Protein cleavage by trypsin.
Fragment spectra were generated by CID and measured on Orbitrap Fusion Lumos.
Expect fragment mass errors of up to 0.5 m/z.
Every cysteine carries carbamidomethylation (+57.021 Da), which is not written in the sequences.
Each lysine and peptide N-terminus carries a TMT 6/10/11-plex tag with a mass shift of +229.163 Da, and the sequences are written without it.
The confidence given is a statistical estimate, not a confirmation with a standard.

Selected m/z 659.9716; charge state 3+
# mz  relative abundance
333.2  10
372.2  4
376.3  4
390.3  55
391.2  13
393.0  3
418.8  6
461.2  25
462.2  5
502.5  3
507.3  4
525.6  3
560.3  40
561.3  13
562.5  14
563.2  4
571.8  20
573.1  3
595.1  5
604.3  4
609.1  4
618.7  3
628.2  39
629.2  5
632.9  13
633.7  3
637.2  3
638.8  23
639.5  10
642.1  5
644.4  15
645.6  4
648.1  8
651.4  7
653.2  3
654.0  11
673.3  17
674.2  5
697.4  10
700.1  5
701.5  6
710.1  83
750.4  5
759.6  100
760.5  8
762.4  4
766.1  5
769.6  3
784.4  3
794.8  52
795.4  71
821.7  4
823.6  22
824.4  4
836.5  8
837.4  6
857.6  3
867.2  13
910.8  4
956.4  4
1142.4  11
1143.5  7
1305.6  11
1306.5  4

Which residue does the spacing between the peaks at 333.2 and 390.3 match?
Gap: 57.1 | Match: glycine (G) | Residue mass: 57.0

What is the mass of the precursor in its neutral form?
1976.893 Da, found by subtracting 1.00728 from the m/z and multiplying the difference by 3.

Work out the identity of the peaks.
b11(2+) at 759.6 | b10(2+) at 710.1 | y4 at 390.3 | y15(2+) or b12(2+) at 794.8 | y6 at 560.3 | y5 at 461.2 | b13(2+) at 823.6 | b8(2+) at 571.8 | y7 at 673.3 | b9-H2O(2+) at 644.4 | b14(2+) at 867.2 | y6 iso1 at 561.3 | y4 iso1 at 391.2 | b9 at 1305.6 | b8 at 1142.4 | y3 at 333.2 | b3 at 697.4 | y8 at 836.5 | b8 iso1 at 1143.5 | y8(2+) at 418.8 | b11-H2O(2+) at 750.4 | y5 iso1 at 462.2 | y7 iso1 at 674.2 | y4-H2O at 372.2 | b6 at 956.4 | b9 iso1 at 1306.5 | b4 at 784.4

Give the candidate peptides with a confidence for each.
CCFSGDGEYIVAGSAR
Confidence: 99%
Not ruled out: none in contention

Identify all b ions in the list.
b3, b4, b6, b8, b9, b10, b11, b13 and b14.